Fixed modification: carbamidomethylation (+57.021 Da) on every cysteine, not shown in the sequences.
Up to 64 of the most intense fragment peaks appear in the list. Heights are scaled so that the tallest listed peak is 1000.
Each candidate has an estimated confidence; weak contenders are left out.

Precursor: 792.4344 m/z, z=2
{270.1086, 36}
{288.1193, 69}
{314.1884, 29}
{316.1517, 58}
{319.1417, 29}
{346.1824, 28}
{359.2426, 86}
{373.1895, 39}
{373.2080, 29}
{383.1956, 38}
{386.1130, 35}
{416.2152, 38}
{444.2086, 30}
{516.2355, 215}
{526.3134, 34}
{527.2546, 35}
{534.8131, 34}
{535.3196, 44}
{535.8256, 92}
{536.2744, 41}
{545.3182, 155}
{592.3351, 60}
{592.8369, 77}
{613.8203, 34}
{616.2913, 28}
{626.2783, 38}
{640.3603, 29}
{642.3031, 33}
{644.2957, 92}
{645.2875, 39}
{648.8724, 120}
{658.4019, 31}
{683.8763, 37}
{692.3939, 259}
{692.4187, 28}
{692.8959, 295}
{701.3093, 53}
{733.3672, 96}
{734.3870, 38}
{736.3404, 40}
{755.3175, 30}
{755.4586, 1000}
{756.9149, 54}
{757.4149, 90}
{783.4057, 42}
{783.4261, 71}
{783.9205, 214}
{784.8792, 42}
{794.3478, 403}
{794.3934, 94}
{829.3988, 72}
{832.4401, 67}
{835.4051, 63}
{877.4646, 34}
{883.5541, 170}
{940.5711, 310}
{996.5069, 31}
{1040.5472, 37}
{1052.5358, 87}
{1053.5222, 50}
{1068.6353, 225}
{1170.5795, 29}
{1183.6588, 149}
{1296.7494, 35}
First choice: AESLDQGKPLWLAR
Estimated confidence: almost certain
Elemental formula: C71H114N20O21 | Monoisotopic mass: 1582.8467 Da | Bond coverage: 11 of 13 | Order not shown by the fragments: L12-R14
Fragment assignments:
359.2426: y3
545.3182: y4
658.4019: y5
755.4586: y6
883.5541: y7
940.5711: y8
1068.6353: y9
534.8131: y9 2+
1183.6588: y10
592.3351: y10 2+
1296.7494: y11
648.8724: y11 2+
692.3939: y12 2+
756.9149: y13 2+
288.1193: b3
516.2355: b5
644.2957: b6
701.3093: b7
829.3988: b8
526.3134: y9-NH3 2+
640.3603: y11-NH3 2+
683.8763: y12-NH3 2+
270.1086: b3-H2O
383.1956: b4-H2O
626.2783: b6-H2O
616.2913: a6
783.4261: p-H2O 2+
783.9205: p-NH3 2+
316.1517: int SLD
444.2086: int SLDQ
535.3196: y9 2+ iso1
592.8369: y10 2+ iso1
692.8959: y12 2+ iso1
757.4149: y13 2+ iso1

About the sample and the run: The sample was sourced from Adineta vaga. Recorded for this sample: material: whole animal soluble protein extract. Protease for the digest: trypsin. The instrument in this experiment was timsTOF Pro.